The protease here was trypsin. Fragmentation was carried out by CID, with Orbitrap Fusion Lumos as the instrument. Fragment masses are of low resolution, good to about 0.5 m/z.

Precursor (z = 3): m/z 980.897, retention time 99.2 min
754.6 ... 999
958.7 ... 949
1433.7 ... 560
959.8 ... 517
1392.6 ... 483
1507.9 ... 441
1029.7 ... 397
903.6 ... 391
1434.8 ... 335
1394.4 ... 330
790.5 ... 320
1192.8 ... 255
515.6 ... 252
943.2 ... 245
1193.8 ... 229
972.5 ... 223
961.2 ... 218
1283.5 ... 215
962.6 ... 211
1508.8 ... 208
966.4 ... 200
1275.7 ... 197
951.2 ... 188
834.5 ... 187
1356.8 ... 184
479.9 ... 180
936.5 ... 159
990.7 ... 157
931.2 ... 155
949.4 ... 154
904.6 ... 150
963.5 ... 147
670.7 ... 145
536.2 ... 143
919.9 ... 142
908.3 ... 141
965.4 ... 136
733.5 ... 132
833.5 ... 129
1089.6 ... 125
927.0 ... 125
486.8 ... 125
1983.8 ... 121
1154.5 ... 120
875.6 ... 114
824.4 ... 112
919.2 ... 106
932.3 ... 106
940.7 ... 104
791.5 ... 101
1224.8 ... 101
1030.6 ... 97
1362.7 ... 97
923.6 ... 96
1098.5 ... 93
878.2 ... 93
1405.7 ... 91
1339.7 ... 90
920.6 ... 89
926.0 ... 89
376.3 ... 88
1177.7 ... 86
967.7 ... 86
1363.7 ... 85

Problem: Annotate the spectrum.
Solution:
y1	376.3
y4^2	479.9
y5^2	515.6
y7^2	670.7
y2	733.5
y9^2	754.6
b8	790.5
b8 13C	791.5
y11^2	833.5
b9	903.6
b9 13C	904.6
y22^3	919.9
y13^2	927.0
y4-H2O	940.7
y4	958.7
y4 13C	959.8
b10-H2O	972.5
b10	990.7
y5	1029.7
y5 13C	1030.6
b11	1089.6
y6	1192.8
y6 13C	1193.8
b13	1275.7
b23^2	1283.5
y7	1339.7
b14	1362.7
b14 13C	1363.7
b15	1433.7
b15 13C	1434.8
y9	1507.9
y9 13C	1508.8

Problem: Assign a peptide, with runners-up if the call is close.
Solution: [Acetyl]-AAPRPSPAISVSVSAPAFYAPQK[TMT6plex]K[TMT6plex]
Conf.: 0.99

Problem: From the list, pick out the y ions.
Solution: y1, y2, y4, y5, y6, y7, y9, y11, y13 and y22.

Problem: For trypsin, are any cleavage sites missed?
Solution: Yes; the enzyme missed 1, after K23.